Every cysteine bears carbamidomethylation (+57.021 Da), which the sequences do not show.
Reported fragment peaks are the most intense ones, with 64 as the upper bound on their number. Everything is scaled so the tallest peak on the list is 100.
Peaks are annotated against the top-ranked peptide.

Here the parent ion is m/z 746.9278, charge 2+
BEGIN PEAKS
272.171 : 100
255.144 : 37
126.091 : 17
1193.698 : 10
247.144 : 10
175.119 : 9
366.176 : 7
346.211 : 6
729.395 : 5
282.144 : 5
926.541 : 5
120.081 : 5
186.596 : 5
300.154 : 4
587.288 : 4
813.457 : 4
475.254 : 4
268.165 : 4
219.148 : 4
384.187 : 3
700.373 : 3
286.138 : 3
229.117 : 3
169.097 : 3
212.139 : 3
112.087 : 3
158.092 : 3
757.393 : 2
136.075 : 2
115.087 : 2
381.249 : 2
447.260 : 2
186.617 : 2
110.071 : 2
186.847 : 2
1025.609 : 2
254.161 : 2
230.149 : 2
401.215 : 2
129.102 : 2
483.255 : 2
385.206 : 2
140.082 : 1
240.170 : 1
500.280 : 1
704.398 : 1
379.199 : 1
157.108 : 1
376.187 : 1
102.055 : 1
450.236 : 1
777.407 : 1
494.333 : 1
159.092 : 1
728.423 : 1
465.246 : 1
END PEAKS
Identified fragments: 102.055 -> a1, 112.087 -> immonium R-NH3, 126.091 -> immonium K(ac)-NH3, 157.108 -> y1-H2O, 158.092 -> y1-NH3, 175.119 -> y1, 282.144 -> b2-H2O, 300.154 -> b2, 379.199 -> b3-H2O, 450.236 -> b4-H2O, 587.288 -> y6, 700.373 -> y7, 813.457 -> y8, 926.541 -> y9, 1025.609 -> y10, 1193.698 -> y12
Best candidate: EK[+42.0106]PAVIILGSGPNR 95%
Calculated monoisotopic mass: 1491.8409 Da
Precursor mass error: +0.1 ppm
Share of listed intensity explained: 24%
Source protein: Carbamoyl phosphate synthase large chain (carB, Q9KXR6)
Position in protein: 557-570
Organism: Streptomyces coelicolor

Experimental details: Taxon: Streptomyces coelicolor. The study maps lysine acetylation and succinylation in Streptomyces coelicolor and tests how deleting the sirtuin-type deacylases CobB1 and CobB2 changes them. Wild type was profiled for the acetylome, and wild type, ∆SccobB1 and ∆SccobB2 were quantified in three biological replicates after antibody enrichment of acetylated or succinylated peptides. Experimental condition: strain: M145; material: mycelium cells; medium: TSB with 50 mM glucose; time: log phase, 2 days. Digestion was done with trypsin. MS2 spectra: HCD, acquired on Q Exactive HF-X.